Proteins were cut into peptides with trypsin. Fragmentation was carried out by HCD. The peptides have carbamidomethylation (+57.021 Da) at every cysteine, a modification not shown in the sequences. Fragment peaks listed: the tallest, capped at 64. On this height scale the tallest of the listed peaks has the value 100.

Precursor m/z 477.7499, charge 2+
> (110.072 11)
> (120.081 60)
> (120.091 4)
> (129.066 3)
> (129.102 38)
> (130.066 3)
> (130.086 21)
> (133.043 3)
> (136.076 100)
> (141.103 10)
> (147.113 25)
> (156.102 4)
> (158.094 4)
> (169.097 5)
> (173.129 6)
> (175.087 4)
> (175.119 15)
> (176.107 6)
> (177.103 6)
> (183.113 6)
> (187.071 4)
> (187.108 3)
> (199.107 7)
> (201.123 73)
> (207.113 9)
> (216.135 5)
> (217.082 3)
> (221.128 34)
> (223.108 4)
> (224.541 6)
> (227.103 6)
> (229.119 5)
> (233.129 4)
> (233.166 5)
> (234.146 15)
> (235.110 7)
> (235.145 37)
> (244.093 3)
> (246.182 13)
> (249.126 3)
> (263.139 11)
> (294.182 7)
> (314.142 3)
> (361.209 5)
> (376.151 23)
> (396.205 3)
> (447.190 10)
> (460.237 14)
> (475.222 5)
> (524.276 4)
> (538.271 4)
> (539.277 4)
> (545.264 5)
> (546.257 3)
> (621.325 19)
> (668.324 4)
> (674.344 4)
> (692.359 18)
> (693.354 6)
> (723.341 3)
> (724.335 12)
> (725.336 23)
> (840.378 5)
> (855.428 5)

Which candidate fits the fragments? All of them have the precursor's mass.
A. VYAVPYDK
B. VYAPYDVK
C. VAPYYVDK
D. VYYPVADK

B

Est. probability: 99%
Labelled peaks: y1+ +K 147.113, y2+ +V 246.182, y3+ +D 361.209, y4+ +Y 524.276, y5+ +P 621.325, y6+ +A 692.359, y7+ +Y 855.428, b2+ +VY 263.139, y1-H2O+ 129.102, y1-NH3+ 130.086, y6-H2O+ 674.344, a2+ 235.145, int PYD 376.151, int APYD 447.190, int PYDV 475.222, imm. Y 136.076